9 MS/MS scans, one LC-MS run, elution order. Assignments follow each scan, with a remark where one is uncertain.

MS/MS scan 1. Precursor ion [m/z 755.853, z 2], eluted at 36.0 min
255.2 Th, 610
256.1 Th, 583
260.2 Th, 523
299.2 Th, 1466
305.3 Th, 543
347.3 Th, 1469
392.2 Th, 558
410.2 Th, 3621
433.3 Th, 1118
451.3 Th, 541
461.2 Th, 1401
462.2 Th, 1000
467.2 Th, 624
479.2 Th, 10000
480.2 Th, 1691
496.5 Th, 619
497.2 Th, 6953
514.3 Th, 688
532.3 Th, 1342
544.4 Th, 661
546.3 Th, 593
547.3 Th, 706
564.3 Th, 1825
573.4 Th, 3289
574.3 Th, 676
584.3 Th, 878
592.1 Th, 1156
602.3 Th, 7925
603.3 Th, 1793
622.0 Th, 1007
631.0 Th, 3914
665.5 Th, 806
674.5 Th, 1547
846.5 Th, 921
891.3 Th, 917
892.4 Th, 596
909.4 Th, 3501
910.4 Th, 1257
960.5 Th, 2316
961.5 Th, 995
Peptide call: YSN[Deamidated]GKNEDPTVGTK
ID confidence: 0.90
Alternative assignments: YSNGKN[Deamidated]EDPTVGTK (confidence 0.05)
Too few site-determining ions to place the modification firmly.
Explained intensity: 46% | Protein's organism: Bdellovibrio bacteriovorus
Ion assignments, assuming the first:
305.3 → y_3
564.3 → y_11-H2O 2+
573.4 → y_11 2+
584.3 → y_6-H2O
602.3 → y_6
603.3 → y_6 isotope
622.0 → y_12-H2O 2+
631.0 → y_12 2+
665.5 → b_6 or y_13-H2O 2+
674.5 → y_13 2+
846.5 → y_8
891.3 → b_8-H2O
909.4 → b_8
910.4 → b_8 isotope
960.5 → y_9
961.5 → y_9 isotope

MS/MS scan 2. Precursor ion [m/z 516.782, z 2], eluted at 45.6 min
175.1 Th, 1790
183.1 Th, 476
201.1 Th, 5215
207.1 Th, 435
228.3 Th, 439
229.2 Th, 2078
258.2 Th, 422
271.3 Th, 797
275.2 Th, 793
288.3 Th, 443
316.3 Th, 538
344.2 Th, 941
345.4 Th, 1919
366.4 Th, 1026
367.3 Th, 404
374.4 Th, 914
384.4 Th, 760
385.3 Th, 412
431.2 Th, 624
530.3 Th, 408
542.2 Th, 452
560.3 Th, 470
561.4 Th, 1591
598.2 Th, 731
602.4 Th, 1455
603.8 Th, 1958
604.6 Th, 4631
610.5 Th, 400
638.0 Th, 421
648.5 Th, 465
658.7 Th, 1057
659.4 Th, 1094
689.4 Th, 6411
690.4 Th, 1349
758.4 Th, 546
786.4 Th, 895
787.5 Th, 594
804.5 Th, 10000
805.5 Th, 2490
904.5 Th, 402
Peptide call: DLN[Deamidated]SEVVKK
ID confidence: 0.99
Explained intensity: 66% | Protein's organism: Bdellovibrio bacteriovorus
Ion assignments:
201.1 → a_2
229.2 → b_2
258.2 → y_2-NH3
275.2 → y_2
316.3 → a_3
344.2 → b_3
345.4 → y_6 2+
374.4 → y_3
431.2 → b_4
542.2 → b_5-H2O
560.3 → b_5
602.4 → y_5
659.4 → b_6
689.4 → y_6
690.4 → y_6 isotope
758.4 → b_7
786.4 → y_7-H2O
804.5 → y_7
805.5 → y_7 isotope

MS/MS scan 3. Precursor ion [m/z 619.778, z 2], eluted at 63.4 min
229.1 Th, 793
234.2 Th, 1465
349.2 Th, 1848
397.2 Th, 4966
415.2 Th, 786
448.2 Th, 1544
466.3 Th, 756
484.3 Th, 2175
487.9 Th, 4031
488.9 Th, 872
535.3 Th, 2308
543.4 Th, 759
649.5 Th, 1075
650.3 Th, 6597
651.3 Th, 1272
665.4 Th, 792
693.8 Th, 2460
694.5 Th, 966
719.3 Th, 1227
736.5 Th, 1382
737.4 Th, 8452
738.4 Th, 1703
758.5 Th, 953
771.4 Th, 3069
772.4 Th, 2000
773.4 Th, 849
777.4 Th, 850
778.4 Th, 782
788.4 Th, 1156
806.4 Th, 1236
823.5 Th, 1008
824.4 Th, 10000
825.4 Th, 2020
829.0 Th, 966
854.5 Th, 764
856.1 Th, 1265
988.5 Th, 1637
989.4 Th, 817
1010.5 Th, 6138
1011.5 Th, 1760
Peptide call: EVWSSN[Deamidated]SVDSK
ID confidence: 0.98
Explained intensity: 69%
Ion assignments:
229.1 → b_2
234.2 → y_2
349.2 → y_3
397.2 → b_3-H2O
415.2 → b_3
448.2 → y_4
484.3 → b_4-H2O
535.3 → y_5
650.3 → y_6
651.3 → y_6 isotope
719.3 → y_7-H2O
737.4 → y_7
738.4 → y_7 isotope
806.4 → y_8-H2O
824.4 → y_8
825.4 → y_8 isotope
988.5 → b_9-NH3
989.4 → b_9-NH3 isotope
1010.5 → y_9
1011.5 → y_9 isotope

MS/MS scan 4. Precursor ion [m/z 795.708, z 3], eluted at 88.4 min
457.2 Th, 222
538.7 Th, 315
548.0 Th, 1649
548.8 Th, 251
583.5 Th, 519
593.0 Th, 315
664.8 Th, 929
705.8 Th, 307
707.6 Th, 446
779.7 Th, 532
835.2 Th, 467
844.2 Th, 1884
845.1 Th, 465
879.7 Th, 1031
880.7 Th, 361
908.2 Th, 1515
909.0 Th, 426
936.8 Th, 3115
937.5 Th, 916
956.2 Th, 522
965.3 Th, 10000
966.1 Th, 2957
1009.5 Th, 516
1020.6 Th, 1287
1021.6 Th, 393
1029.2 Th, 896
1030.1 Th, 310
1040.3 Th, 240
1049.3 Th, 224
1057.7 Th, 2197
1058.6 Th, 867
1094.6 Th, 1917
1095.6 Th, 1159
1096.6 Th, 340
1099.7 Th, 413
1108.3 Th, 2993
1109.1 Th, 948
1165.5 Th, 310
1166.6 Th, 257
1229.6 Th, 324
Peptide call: AVTGQGGGAEGSFTAPGHSSTFSFK
ID confidence: 0.99
Explained intensity: 69%
Ion assignments:
457.2 → b_5
548.0 → y_10 2+
583.5 → y_11 2+
707.6 → y_13 2+
779.7 → y_15 2+
844.2 → y_16 2+
879.7 → y_17 2+
908.2 → y_18 2+
936.8 → y_19 2+
965.3 → y_20 2+
1029.2 → y_21 2+
1057.7 → y_22 2+
1094.6 → y_10
1095.6 → y_10 isotope
1108.3 → y_23 2+
1165.5 → y_11
1166.6 → y_11 isotope

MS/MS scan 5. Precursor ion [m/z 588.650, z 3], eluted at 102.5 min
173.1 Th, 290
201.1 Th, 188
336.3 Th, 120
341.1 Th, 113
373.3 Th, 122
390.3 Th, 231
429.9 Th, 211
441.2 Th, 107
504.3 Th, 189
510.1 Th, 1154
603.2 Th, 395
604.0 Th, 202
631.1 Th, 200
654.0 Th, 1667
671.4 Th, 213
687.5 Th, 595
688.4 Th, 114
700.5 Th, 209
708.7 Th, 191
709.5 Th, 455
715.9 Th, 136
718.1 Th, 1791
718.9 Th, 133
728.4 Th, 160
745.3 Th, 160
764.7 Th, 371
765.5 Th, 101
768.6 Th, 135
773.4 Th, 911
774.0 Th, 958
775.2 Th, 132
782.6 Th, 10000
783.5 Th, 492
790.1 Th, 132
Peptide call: SIEQTFSIIK[Carbamidomethyl]PNAMK
ID confidence: 0.65
Alternative assignments: SIEQTFSIIKPNAMK[Carbamidomethyl] (confidence 0.05)
Too few site-determining ions to place the modification firmly.
Ion assignments, assuming the first:
173.1 → a_2
429.9 → y_7 2+
510.1 → b_9 2+
654.0 → y_11 2+
718.1 → y_12 2+
773.4 → y_13-H2O 2+
782.6 → y_13 2+

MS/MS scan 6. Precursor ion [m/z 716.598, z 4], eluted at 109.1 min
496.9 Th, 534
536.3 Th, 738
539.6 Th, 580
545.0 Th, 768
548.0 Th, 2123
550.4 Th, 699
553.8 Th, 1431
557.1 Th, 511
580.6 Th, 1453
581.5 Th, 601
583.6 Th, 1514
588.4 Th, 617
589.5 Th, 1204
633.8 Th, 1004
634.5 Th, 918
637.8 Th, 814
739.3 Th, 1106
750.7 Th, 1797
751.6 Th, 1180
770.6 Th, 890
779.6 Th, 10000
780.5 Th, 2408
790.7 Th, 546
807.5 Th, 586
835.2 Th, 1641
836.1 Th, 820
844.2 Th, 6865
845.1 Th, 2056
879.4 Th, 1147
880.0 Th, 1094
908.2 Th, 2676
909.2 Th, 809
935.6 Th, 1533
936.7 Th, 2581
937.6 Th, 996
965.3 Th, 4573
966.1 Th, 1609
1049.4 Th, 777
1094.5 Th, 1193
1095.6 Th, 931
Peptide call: IDLHAVTGQGGGAEGSFTAPGHSSTFSFK
ID confidence: 0.90
Explained intensity: 65%
Ion assignments:
496.9 → b_10 2+
548.0 → y_10 2+
550.4 → b_5
553.8 → b_12 2+
583.6 → y_11 2+
589.5 → b_13 2+
739.3 → y_23 3+
750.7 → b_7 or y_14 2+
779.6 → y_15 2+
807.5 → b_8
844.2 → y_16 2+
879.4 → y_17 2+ or y_27 3+
908.2 → y_18 2+
935.6 → b_9
936.7 → y_19 2+
965.3 → y_20 2+
1094.5 → y_10
1095.6 → y_10 isotope

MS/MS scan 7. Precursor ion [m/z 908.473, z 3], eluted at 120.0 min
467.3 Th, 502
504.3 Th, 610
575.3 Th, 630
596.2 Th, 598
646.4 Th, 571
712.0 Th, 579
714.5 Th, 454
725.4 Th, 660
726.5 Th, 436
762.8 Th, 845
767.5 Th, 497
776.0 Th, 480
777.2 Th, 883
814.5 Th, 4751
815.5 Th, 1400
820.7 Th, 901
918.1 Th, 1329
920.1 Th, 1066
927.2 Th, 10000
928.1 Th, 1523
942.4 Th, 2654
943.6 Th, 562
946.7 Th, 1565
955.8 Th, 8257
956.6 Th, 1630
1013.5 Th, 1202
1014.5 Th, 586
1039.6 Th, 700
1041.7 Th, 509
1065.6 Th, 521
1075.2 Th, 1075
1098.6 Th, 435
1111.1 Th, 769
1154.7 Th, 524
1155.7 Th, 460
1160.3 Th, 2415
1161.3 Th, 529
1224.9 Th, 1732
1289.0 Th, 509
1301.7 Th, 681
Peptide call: TLEEK[Carboxymethyl]WGVSAAAPVAAAAAGPAAAVEEK
ID confidence: 0.30
Ion assignments:
504.3 → y_4
575.3 → y_5
646.4 → y_6
712.0 → y_16 2+
776.0 → b_15-H2O 2+
814.5 → y_8
815.5 → y_8 isotope
820.7 → b_16 2+
918.1 → b_19-H2O 2+
927.2 → b_19 2+
942.4 → y_10
946.7 → b_20-H2O 2+
955.8 → b_20 2+
1013.5 → y_11
1014.5 → y_11 isotope
1039.6 → b_22 2+
1075.2 → b_23 2+
1160.3 → b_25 2+
1224.9 → b_26 2+
1301.7 → b_12

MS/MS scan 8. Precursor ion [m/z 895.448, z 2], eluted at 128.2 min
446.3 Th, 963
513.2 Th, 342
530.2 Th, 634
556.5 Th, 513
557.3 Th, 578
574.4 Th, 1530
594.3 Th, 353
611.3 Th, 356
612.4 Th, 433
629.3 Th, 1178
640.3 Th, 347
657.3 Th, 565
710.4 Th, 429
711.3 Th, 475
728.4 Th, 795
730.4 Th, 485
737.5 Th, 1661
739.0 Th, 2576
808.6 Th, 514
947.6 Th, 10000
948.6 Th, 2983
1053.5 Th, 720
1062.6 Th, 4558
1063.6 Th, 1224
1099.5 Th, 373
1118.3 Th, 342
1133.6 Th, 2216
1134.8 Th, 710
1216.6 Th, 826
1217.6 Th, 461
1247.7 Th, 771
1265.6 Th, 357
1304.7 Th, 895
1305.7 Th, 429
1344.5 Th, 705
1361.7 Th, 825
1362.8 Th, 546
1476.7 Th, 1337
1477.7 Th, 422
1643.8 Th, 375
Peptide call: VDVN[Deamidated]GGNADPLYQWLK
ID confidence: 0.95
Explained intensity: 91% | Protein's organism: Bdellovibrio bacteriovorus
Ion assignments:
446.3 → y_3
556.5 → y_4-H2O
557.3 → y_4-NH3
574.4 → y_4
629.3 → a_7
640.3 → b_7-NH3
657.3 → b_7
710.4 → b_8-H2O
711.3 → b_8-NH3
728.4 → b_8
737.5 → y_5
739.0 → y_13 2+
947.6 → y_7
948.6 → y_7 isotope
1053.5 → b_11
1062.6 → y_8
1063.6 → y_8 isotope
1133.6 → y_9
1134.8 → y_9 isotope
1216.6 → b_12
1217.6 → b_12 isotope
1247.7 → y_10
1304.7 → y_11
1305.7 → y_11 isotope
1344.5 → b_13
1361.7 → y_12
1362.8 → y_12 isotope
1476.7 → y_13
1477.7 → y_13 isotope
1643.8 → b_15

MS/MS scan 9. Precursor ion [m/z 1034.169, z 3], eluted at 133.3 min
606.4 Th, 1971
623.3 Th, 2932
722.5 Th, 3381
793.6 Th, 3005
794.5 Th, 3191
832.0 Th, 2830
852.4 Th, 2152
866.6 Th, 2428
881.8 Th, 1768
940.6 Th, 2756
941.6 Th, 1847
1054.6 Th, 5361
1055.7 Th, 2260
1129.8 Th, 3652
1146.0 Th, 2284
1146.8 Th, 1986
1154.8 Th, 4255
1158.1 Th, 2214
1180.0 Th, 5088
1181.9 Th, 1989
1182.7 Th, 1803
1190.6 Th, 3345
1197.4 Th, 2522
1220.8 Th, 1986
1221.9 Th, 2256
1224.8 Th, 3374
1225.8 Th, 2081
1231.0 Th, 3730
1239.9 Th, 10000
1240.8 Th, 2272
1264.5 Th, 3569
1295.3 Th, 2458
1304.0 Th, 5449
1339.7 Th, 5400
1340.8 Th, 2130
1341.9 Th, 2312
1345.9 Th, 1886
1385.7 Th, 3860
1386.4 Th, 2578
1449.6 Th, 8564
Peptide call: GN[Deamidated]GFATYRNTDFFGLVDGLNFAVQYQGK
ID confidence: 0.60
Alternative assignments: GNGFATYRN[Deamidated]TDFFGLVDGLNFAVQYQGK (confidence 0.10)
Too few site-determining ions to place the modification firmly.
Ion assignments, assuming the first:
606.4 → y_5-NH3
623.3 → y_5
722.5 → y_6
793.6 → y_7
832.0 → b_15 2+
881.8 → b_16 2+
940.6 → y_8
941.6 → y_8 isotope
1054.6 → y_9
1055.7 → y_9 isotope
1154.8 → b_21 2+
1224.8 → y_11
1225.8 → y_11 isotope
1239.9 → b_23 2+
1304.0 → b_24 2+
1339.7 → y_12
1340.8 → y_12 isotope
1449.6 → b_26 2+

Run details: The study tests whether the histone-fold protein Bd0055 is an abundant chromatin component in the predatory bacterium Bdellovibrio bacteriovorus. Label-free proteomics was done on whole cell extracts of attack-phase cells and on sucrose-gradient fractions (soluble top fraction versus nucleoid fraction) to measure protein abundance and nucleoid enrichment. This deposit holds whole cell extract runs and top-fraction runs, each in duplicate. Sample details: organism: Bdellovibrio bacteriovorus; material: cells; extract: sucrose gradient top fraction (soluble cytosolic proteins); method: LTQ Orbitrap Velos, CID, 120 min stepped gradient. The protease here was trypsin. Fragmented by CID. Fragment m/z values are accurate only to about 0.5.